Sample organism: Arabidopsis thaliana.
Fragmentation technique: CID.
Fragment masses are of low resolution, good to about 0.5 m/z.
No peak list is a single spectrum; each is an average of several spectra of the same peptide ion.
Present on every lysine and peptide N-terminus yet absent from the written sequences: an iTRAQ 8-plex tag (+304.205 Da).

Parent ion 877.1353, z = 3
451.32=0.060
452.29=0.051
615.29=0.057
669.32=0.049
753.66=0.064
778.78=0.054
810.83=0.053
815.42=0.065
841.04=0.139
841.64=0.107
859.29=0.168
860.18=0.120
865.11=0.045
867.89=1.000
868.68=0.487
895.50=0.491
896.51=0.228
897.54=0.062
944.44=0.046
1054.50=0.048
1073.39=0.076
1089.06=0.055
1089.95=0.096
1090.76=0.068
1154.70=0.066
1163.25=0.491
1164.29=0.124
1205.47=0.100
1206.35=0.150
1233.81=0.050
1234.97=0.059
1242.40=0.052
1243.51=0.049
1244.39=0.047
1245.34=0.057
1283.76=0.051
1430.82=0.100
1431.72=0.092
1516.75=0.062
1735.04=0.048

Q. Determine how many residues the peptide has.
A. 14 residues long.

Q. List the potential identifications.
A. FYAEEEKNDPEFAK (confident)

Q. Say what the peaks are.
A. {"y1": 451.32, "y3": 669.32, "y5": 895.50, "y8++": 778.78, "b2": 615.29, "b4": 815.42, "b5": 944.44, "b6": 1073.39, "b7++": 753.66, "b9": 1735.04, "b9++": 867.89, "b12++": 1054.50, "b9-H2O++ or b9-NH3++": 859.29, "b13++ or y13++": 1089.95, "y5 13C": 896.51}